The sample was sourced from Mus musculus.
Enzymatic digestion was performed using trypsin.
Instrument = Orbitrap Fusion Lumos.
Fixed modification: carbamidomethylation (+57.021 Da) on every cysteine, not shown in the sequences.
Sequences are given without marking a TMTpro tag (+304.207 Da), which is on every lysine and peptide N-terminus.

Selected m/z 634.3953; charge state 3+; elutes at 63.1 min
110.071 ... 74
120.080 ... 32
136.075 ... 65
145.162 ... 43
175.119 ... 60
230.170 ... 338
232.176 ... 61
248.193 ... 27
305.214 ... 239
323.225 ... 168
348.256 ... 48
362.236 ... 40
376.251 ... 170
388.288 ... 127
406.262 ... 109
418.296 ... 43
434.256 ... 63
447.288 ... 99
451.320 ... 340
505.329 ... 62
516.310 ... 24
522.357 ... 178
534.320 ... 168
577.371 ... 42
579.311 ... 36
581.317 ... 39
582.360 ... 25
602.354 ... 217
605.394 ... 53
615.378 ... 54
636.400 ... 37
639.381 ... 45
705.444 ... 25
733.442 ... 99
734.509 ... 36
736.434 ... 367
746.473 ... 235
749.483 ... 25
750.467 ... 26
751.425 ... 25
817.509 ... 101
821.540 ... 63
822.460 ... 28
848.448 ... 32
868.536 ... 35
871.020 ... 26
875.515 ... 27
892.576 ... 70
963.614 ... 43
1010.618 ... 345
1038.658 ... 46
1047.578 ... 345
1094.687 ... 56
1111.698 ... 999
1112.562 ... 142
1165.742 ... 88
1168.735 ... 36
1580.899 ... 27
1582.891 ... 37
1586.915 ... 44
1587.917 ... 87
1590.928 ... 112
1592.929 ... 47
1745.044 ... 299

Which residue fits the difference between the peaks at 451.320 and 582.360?
Subtraction gives 131.040, which matches the residue mass of methionine (M) (131.040).

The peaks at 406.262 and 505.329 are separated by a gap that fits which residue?
Peak-to-peak difference 99.067; matches valine (V), residue mass 99.068.

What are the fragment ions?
{"whole tag": 305.214, "b1": 406.262, "y1": 451.320, "b2": 505.329, "y2": 582.360, "y3": 639.381, "a4": 705.444, "b4": 733.442, "y4": 736.434, "b5": 1165.742, "y5": 1168.735}

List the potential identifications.
TVEVKPGMK [99%]

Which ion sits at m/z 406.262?
m/z 406.262 represents b1, namely the first residue (T), charge 1+.

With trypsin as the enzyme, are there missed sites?
No site was missed.